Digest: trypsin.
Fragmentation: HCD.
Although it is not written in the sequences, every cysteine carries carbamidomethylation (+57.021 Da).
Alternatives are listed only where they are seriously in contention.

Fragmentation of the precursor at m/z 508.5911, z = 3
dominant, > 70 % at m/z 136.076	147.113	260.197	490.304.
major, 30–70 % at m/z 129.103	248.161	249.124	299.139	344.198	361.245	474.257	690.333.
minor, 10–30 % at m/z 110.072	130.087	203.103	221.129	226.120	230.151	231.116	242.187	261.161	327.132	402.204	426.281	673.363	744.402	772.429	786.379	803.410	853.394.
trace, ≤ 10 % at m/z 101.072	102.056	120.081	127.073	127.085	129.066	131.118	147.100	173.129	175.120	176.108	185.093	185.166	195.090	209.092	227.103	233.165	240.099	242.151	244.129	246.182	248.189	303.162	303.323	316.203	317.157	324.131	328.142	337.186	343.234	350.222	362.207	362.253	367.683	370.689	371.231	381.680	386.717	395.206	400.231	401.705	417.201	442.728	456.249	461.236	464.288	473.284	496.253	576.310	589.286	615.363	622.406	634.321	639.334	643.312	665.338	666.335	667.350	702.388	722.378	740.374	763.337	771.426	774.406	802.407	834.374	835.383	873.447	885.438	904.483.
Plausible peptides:
* QQSLGHEAPTNVSR (90%)
Mods: none
Calculated monoisotopic mass: 1522.7488 Da
Precursor error: +1.7 ppm
Intensity explained: 15%
Bond coverage: 6 of 13
Observed mass: 1522.751 Da
Order not fixed by the main ion series: S3-H6, T10-S13
Explained peaks:
344.198 → y3-NH3
110.072 → imm(H)
673.363 → y6
744.402 → y7
327.132 → b3-NH3
381.680 → b7-H2O^2
873.447 → y8
175.120 → y1
317.157 → b6-H2O^2
576.310 → y5
417.201 → b8-H2O^2
337.186 → y6^2
496.253 → b5-H2O
240.099 → b2-NH3
634.321 → y12^2
834.374 → b8-NH3
102.056 → imm(E)
763.337 → b7-NH3
101.072 → a1
Likely interfering peptide: RGVLPVTTSSKPQR, charge 3, m/z 509.30; its peaks: y3 400.231, b4 426.281, y5 615.363, b6 622.406, y6 702.388, y8 904.483